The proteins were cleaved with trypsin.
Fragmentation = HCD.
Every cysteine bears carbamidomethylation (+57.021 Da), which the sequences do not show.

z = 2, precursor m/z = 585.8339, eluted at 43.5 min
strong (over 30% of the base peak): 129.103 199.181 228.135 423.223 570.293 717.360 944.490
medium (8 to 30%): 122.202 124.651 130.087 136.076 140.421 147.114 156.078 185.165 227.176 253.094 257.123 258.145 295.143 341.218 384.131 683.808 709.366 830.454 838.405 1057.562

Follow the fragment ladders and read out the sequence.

With m/z 585.8339 and charge 2+, the precursor has a neutral mass of 1169.653 Da.

y series | from C-terminus | start H2O + H+ (19.018):
y1 147.114: +128.096 = K
y3 423.223: +276.109 = tentatively E + F, order unknown
y4 570.293: +147.070 = F
y5 717.360: +147.067 = F
y6 830.454: +113.094 = L/I
y7 944.490: +114.036 = N
y8 1057.562: +113.072 = L/I
MH+ exceeds the last y ion by 113.10, corresponding to L/I

The b series is read from the N-terminus and starts from a proton (1.007):
b2 227.176: +226.169 = a mass that would fit L/I + L/I
b3 341.218: +114.042 = N

These singly charged ions give only part of the sequence: LLNLFF(276.109 Da)K. Each L may be isoleucine.

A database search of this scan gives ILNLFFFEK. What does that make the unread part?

276.109 = FE (calculated 276.111)
Peptide mass: 1169.648 Da (calculated).

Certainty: high
Fragment matches: 147.11 -> y1+ | 423.22 -> y3+ | 570.29 -> y4+ | 717.36 -> y5+ | 830.45 -> y6+ | 944.49 -> y7+ | 1057.56 -> y8+ | 227.18 -> b2+ | 341.22 -> b3+ | 129.10 -> y1-H2O+ | 130.09 -> y1-NH3+ | 258.15 -> y2-H2O+ | 199.18 -> a2+ | 228.14 -> internal LN | 295.14 -> internal FF